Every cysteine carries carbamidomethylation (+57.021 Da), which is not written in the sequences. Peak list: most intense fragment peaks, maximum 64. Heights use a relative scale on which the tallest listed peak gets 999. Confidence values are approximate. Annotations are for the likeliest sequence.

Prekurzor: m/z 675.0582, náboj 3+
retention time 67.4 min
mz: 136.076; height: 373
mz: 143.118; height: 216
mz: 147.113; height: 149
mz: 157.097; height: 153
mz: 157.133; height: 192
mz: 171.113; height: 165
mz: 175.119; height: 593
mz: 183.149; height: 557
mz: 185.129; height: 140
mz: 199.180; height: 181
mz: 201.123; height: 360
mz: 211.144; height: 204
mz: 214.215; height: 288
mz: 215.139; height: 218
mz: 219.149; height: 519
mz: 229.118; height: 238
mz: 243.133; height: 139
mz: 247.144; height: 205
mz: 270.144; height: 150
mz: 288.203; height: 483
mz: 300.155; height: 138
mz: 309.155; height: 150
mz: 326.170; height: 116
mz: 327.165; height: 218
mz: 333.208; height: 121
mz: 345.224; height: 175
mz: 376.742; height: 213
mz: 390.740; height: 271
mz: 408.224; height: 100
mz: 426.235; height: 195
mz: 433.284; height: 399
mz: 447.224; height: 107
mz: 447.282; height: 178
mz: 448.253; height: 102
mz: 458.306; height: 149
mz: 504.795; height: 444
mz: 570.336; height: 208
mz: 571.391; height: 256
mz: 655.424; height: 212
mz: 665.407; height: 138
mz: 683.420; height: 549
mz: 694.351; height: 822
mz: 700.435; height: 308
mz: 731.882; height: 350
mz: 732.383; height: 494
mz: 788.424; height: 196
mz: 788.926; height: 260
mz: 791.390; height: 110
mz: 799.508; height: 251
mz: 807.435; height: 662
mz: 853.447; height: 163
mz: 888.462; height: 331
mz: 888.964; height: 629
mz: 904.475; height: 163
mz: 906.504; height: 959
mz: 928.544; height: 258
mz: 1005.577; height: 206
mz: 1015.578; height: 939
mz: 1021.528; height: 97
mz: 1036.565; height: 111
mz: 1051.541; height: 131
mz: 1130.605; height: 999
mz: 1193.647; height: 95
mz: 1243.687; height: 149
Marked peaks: y(10)+ at 1130.605, y(9)+ at 1015.578, y(1)+ at 175.119, b(6)+ at 683.420, y(2)+ at 288.203, b(9)++ at 504.795, a(2)+ at 201.123, y(6)+ at 700.435, b(7)++ at 390.740, y(8)+ at 928.544, y(5)+ at 571.391, y(7)+ at 799.508, b(2)+ at 229.118, a(6)+ at 655.424, b(5)+ at 570.336, b(8)++ at 447.282, y(3)+ at 345.224, y(4)+ at 458.306, y(11)+ at 1243.687, b(6)-H2O+ at 665.407, b(6)-H2O++ at 333.208, int PIN(deam) at 326.170
Matches: {"VERGKLPIN(deam)SEVEILGIR": 0.99}
Calculated mass: 2022.1473 Da; Matched intensity: 40%; Cleavages seen: 14 of 17; Precursor neutral mass: 2022.153 Da; Residues the ladder does not order: V1-E2, R3-K5

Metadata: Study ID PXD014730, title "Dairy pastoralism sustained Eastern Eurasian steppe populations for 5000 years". Ancient dental calculus from individuals at archaeological sites in the Eastern Eurasian steppe was analysed by shotgun proteomics to detect dietary milk proteins. The aim was to date the onset of ruminant and horse dairying across about 5000 years. Recorded for this sample: organism: Homo sapiens (ancient); material: dental calculus; extract: demineralized, SP3 protein extraction. Protein cleavage by trypsin. Acquisition instrument: Q Exactive.